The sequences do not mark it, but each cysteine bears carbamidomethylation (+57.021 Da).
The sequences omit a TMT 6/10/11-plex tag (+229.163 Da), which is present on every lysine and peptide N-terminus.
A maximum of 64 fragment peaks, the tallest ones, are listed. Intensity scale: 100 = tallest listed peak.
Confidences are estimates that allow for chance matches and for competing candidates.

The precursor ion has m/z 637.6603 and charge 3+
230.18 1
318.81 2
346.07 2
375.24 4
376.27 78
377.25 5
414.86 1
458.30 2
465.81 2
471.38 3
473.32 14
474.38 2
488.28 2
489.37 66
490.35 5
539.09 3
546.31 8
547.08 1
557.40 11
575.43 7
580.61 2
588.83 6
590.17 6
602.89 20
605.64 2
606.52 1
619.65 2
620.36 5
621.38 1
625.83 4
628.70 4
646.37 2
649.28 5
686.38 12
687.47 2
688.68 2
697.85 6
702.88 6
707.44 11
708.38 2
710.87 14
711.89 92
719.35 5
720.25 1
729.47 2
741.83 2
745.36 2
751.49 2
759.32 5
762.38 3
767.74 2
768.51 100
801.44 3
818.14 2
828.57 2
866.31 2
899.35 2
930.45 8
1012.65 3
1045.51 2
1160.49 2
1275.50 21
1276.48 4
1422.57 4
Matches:
#1 DIVEDEDDDFLK | confident
Modified residues: only the fixed ones
Molecular formula: C78[13C]8H133N15[15N]2O31
Mass error: +1.5 ppm
Matched intensity: 72%
Cleavages seen: 10 of 11
Protein match: RNA polymerase I-specific transcription initiation factor RRN3 (RRN3, Q9NYV6)
Protein's organism: Homo sapiens
Measured neutral mass: 1909.959 Da
Fragment ions:
b11++: 768.51
b10++: 711.89
y1: 376.27
y2: 489.37
b9: 1275.50
b4: 686.38
b3: 557.40
b6: 930.45
b10-H2O++: 702.88
y2 iso1: 490.35
y1 iso1: 377.25
b11-H2O++: 759.32
b9 iso1: 1276.48
b10: 1422.57
b5: 801.44
y2-H2O: 471.38
b6++: 465.81
b2: 458.30
y3++: 318.81
y4: 751.49
b7: 1045.51
b8: 1160.49
b4 iso1: 687.47

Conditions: The analysed material came from Homo sapiens. Conditions of this sample: run type: fraction series; strain: Jurkat; material: cells; health: T-cell acute lymphoblastic leukemia cell line; time: 4 hours; tmt channels: vehicle (DMSO) x3, ALV1 1 µM, ALV2 1 µM; fraction: 3. The digest was prepared with trypsin. Acquisition details: instrument Orbitrap Fusion Lumos, fragmentation CID. Fragments were measured at unit resolution, so match them within 0.5 m/z.